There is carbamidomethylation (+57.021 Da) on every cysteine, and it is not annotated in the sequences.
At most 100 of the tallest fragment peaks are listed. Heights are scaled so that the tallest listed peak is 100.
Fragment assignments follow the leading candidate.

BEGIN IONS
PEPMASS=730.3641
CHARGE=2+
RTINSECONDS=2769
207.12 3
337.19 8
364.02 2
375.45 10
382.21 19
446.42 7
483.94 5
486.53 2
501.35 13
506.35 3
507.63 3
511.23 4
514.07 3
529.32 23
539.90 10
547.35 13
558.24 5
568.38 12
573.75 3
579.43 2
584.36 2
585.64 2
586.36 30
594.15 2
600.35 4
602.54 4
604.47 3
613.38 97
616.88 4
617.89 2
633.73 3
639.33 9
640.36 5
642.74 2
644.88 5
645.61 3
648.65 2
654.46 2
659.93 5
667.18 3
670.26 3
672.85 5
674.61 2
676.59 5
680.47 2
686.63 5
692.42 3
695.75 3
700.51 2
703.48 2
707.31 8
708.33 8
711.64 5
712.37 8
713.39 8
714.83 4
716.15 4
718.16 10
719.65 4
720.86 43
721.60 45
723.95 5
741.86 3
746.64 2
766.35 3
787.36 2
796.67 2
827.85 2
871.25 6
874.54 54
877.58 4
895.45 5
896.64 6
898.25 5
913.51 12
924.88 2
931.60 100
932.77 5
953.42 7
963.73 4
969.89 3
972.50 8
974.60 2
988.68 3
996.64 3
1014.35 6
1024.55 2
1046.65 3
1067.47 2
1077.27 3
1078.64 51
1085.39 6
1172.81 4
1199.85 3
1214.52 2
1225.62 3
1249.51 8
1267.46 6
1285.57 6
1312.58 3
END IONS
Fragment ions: 375.45 y3 +SIR, 446.42 y4 +A, 547.35 y5 +T, 874.54 y8 +PTE, 931.60 y9 +G, 1078.64 y10 +F, 539.90 y10 2+, 1225.62 y11 +F, 613.38 y11 2+, 382.21 b3 +SFF, 529.32 b4 +F, 586.36 b5 +G, 913.51 b8 +PTE, 511.23 b4-H2O, 568.38 b5-H2O, 766.35 b7-H2O, 895.45 b8-H2O, 1067.47 b10-H2O, 207.12 a2, 501.35 a4, 721.60 p-H2O 2+, 932.77 y9 M+1
Match: SFFFGPTETASIR
How sure: secure, 99%
Modifications: none | Formula: C68H98N16O20 | Monoisotopic mass: 1458.7143 Da | Share of listed intensity explained: 59% | Bonds covered: 7 of 12 | Precursor neutral mass: 1458.714 Da | Order not shown by the fragments: S1-F2, P6-E8, S11-R13

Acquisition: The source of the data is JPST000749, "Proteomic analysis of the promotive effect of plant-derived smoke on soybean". The study uses proteomics to examine how plant-derived smoke promotes the growth of soybean. Conditions of this sample: organism: Glycine max (soybean). Protein cleavage by trypsin. Mass spectrometer: LTQ Orbitrap. Fragment tolerance: 0.5 m/z.